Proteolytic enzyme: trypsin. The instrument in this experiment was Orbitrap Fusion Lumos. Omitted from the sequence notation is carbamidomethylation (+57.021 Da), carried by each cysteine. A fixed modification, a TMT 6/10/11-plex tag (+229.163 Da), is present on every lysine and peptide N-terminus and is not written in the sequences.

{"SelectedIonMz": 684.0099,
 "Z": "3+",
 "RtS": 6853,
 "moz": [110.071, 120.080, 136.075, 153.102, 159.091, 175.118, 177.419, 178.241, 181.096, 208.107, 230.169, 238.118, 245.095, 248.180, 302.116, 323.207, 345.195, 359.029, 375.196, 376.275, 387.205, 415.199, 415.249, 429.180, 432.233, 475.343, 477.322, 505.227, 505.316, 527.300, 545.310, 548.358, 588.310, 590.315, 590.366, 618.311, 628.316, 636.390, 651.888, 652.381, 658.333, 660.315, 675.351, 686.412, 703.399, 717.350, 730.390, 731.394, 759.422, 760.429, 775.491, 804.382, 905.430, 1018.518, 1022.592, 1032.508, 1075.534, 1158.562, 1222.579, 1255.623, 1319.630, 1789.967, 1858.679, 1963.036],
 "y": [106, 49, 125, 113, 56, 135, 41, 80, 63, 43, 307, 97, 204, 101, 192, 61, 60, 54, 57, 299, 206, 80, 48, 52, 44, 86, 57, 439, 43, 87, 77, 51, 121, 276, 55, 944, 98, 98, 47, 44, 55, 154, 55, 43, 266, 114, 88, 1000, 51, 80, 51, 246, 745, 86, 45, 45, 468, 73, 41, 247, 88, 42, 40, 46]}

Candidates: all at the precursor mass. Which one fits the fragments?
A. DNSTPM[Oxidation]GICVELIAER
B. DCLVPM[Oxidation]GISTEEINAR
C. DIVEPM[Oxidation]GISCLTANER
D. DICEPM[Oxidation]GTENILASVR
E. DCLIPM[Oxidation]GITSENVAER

Answer: E
b and y ions that find a matching peak: 4 for A, 5 for B, 2 for C, 3 for D and 16 for E.

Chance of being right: 99%
Interpreted peaks: y(1) = 175.118, tag ion = 230.169, int PM[Oxidation] = 245.095, int PM[Oxidation]G = 302.116, b(1) = 345.195, y(3) = 375.196, int CLI = 387.205, int IPM[Oxidation]G = 415.199, b(2) = 505.227, y(5) = 588.310, a(3) = 590.315, b(3) = 618.311, y(12)-CH4SO²⁺ = 628.316, y(12)²⁺ = 660.315, a(4) = 703.399, y(6) = 717.350, b(4) = 731.394, y(7) = 804.382, y(8) = 905.430, y(9) = 1018.518, b(7) = 1032.508, y(10) = 1075.534, y(11) = 1222.579, y(12)-CH4SO = 1255.623, y(12) = 1319.630